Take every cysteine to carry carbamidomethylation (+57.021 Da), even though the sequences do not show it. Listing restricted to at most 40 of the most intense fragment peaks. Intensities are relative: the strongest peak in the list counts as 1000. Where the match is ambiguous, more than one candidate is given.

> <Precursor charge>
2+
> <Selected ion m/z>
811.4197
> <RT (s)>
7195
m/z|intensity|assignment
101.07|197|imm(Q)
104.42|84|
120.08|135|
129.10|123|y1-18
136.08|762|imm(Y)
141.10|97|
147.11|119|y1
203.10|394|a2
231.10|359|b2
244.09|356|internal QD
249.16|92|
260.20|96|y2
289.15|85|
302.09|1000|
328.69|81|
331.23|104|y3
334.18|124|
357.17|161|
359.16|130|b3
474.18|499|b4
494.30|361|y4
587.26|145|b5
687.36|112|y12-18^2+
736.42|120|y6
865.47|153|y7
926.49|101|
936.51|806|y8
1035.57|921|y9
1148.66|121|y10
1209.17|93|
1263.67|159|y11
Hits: {"TEQDIVAEIEYALK": 0.99}
Calculated monoisotopic mass: 1620.8247 Da
Error: +0.1 ppm
Explained intensity: 75%
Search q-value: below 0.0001
Source protein: Peptidase M24 family protein (BSQ49_08325, A0A3Q8CCN5)
Protein's organism: Liquorilactobacillus hordei
Order taken from the database: T1-E2, I9-E10

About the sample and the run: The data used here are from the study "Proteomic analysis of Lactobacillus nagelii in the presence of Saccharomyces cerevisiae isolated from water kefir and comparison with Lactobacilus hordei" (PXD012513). Cultures TCA-precipitated, acetone washed, urea lysis with glass-bead disruption, DTT reduction, chloroacetamide alkylation, trypsin digestion, C18 desalting; nanoLC C18 120 min gradient on Q Exactive HF, data-dependent HCD, label-free. Experimental condition: organism: Liquorilactobacillus hordei; strain: TMW 1.1822; material: whole culture cells; treatment: none (single culture); time: 10 hour; medium: water kefir medium. Enzymatic digestion was performed using trypsin. MS instrument: Q Exactive HF | fragmentation: HCD.